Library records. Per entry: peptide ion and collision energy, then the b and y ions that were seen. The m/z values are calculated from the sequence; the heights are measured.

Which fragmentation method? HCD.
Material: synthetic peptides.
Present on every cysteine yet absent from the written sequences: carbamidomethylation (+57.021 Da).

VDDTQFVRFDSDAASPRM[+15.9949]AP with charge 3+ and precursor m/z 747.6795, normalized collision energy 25
- 116.071;31 (y1)
- 187.108;31 (y2)
- 215.103;48 (b2)
- 294.152;17 (y5++)
- 330.130;31 (b3)
- 337.668;17 (y6++)
- 373.187;10 (y7++)
- 431.177;21 (b4)
- 481.241;10 (b8++)
- 559.236;24 (b5)
- 587.297;90 (y5)
- 612.288;17 (b10++)
- 655.804;10 (b11++)
- 674.329;97 (y6)
- 706.304;28 (b6)
- 713.318;38 (b12++)
- 718.833;69 (y13++)
- 745.366;79 (y7)
- 748.836;41 (b13++)
- 768.367;59 (y14++)
- 784.355;24 (b14++)
- 805.373;14 (b7)
- 816.403;34 (y8)
- 827.871;14 (b15++)
- 841.901;100 (y15++)
- 905.931;62 (y16++)
- 931.430;21 (y9)
- 954.448;7 (b17++)
- 956.455;38 (y17++)
- 961.474;14 (b8)
- 1013.968;83 (y18++)
- 1018.462;28 (y10)
- 1063.484;52 (b19++)
- 1071.481;55 (y19++)
- 1133.489;7 (y11)
- 1223.569;10 (b10)

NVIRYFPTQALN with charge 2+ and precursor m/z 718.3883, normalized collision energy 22
- 133.061;8 (y1)
- 214.119;4 (b2)
- 246.145;14 (y2)
- 317.182;6 (y3)
- 445.241;2 (y4)
- 483.304;3 (b4)
- 546.288;3 (y5)
- 560.301;19 (b9++)
- 595.819;100 (b10++)
- 643.341;24 (y6)
- 646.367;3 (b5)
- 652.362;17 (b11++)
- 790.409;2 (y7)
- 793.436;30 (b6)
- 890.488;1 (b7)
- 991.536;4 (b8)
- 1109.574;2 (y9)
- 1119.595;8 (b9)
- 1190.632;18 (b10)
- 1222.658;2 (y10)
- 1303.716;3 (b11)

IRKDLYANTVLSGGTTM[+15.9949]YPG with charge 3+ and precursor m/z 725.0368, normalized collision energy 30
- 173.092;100 (y2)
- 270.192;2 (b2)
- 336.155;13 (y3)
- 513.314;2 (b4)
- 538.298;4 (b9++)
- 587.833;6 (b10++)
- 626.398;1 (b5)
- 644.375;5 (b11++)
- 687.891;3 (b12++)
- 716.401;3 (b13++)
- 744.912;4 (b14++)
- 789.462;3 (b6)
- 795.436;4 (b15++)
- 845.960;4 (b16++)
- 860.499;2 (b7)
- 919.477;8 (b17++)
- 974.542;2 (b8)
- 1001.009;3 (b18++)
- 1075.589;2 (b9)
- 1174.658;4 (b10)
- 1287.742;3 (b11)
- 1374.774;1 (b12)

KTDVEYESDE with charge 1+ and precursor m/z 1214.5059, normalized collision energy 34
- 148.060;9 (y1)
- 230.150;13 (b2)
- 263.087;8 (y2)
- 345.177;54 (b3)
- 350.119;12 (y3)
- 444.245;50 (b4)
- 479.162;8 (y4)
- 573.288;100 (b5)
- 642.225;10 (y5)
- 736.351;74 (b6)
- 865.394;72 (b7)
- 952.426;22 (b8)
- 1067.453;46 (b9)

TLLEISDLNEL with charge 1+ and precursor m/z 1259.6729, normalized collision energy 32
- 215.139;71 (b2)
- 261.145;2 (y2)
- 328.223;51 (b3)
- 375.187;4 (y3)
- 457.266;100 (b4)
- 488.271;2 (y4)
- 570.350;19 (b5)
- 657.382;5 (b6)
- 690.330;2 (y6)
- 772.409;20 (b7)
- 885.493;3 (b8)
- 1128.578;4 (b10)

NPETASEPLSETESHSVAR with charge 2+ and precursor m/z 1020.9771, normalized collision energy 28
- 175.119;3 (y1)
- 212.103;9 (b2)
- 246.156;5 (y2)
- 341.146;11 (b3)
- 345.224;1 (y3)
- 432.257;7 (y4)
- 442.193;13 (b4)
- 513.230;12 (b5)
- 569.315;4 (y5)
- 600.262;11 (b6)
- 656.347;8 (y6)
- 656.828;8 (y12++)
- 729.305;21 (b7)
- 764.866;4 (y14++)
- 785.390;3 (y7)
- 800.384;2 (y15++)
- 850.908;10 (y16++)
- 886.438;11 (y8)
- 915.429;13 (y17++)
- 939.442;4 (b9)
- 963.956;27 (y18++)
- 1015.480;7 (y9)
- 1026.474;1 (b10)
- 1102.512;13 (y10)
- 1155.516;1 (b11)
- 1215.596;3 (y11)
- 1312.649;100 (y12)
- 1441.692;14 (y13)
- 1528.724;17 (y14)
- 1599.761;8 (y15)
- 1700.809;4 (y16)

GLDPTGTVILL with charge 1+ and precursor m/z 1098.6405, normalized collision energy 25
- 484.240;2 (b5)
- 541.262;3 (b6)
- 615.408;1 (y6)
- 642.309;23 (b7)
- 741.378;82 (b8)
- 813.508;20 (y8)
- 854.462;100 (b9)
- 928.535;4 (y9)
- 967.546;65 (b10)